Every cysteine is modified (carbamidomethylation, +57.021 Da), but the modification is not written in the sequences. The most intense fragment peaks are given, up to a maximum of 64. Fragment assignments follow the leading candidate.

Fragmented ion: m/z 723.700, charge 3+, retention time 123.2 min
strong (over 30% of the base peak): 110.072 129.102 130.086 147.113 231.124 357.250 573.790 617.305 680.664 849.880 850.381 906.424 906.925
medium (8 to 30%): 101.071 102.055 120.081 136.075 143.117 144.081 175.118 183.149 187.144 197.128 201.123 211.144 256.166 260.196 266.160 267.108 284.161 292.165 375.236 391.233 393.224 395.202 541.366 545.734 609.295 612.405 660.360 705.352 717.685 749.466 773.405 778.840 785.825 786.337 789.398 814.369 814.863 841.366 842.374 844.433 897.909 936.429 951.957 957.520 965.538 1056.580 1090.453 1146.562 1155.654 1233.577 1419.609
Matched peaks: 147.113 -> y(1)+ +K, 260.196 -> y(2)+ +L, 357.250 -> y(3)+ +P, 541.366 -> y(5)+ +AI, 612.405 -> y(6)+ +A, 749.466 -> y(7)+ +H, 375.236 -> y(7)++, 965.538 -> y(9)+ +SE, 951.957 -> y(17)++, 680.664 -> y(18)+++ +H, 266.160 -> b(2)+ +KH, 395.202 -> b(3)+ +E, 1090.453 -> b(9)+, 545.734 -> b(9)++, 1419.609 -> b(12)+ +LSE, 778.840 -> b(13)++ +H, 814.369 -> b(14)++ +A, 849.880 -> b(15)++ +A, 906.424 -> b(16)++ +I, 129.102 -> y(1)-H2O+, 130.086 -> y(1)-NH3+, 841.366 -> b(15)-NH3++, 897.909 -> b(16)-NH3++, 717.685 -> parent-NH3+++, 183.149 -> internal IP-CO, 201.123 -> internal LS, 211.144 -> internal IP, 256.166 -> internal AAI, 267.108 -> internal HE, 393.224 -> internal HAAI, 102.055 -> imm. E, 110.072 -> imm. H, 120.081 -> imm. F, 850.381 -> b(15)++ isotope, 906.925 -> b(16)++ isotope
Interpretation: KHEFMSDTNLSEHAAIPLK selected as M+1
P(correct): 0.90
Alternatives: n/a
Mods: none; Elemental formula: C95H150N26O30S; Calculated monoisotopic mass: 2167.0732 Da; Explained intensity: 65%; Bonds covered: 12 of 18; Protein: Dedicator of cytokinesis protein 2 (DOCK2, Q92608); Protein's organism: Homo sapiens; Observed mass: 2168.078 Da (M+1 peak); Order not fixed by the main ion series: F4-N9, S11-E12

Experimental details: The material is from Homo sapiens. Conditions of this sample: material: formalin-fixed paraffin-embedded tumor tissue; clinical group: diffuse large B-cell lymphoma; mixed: patient tumor and super-SILAC cell line standard; extract: tryptic peptides, strong anion exchange fractionation. The peptides come from proteins digested with trypsin. The technique used to fragment the peptides was HCD.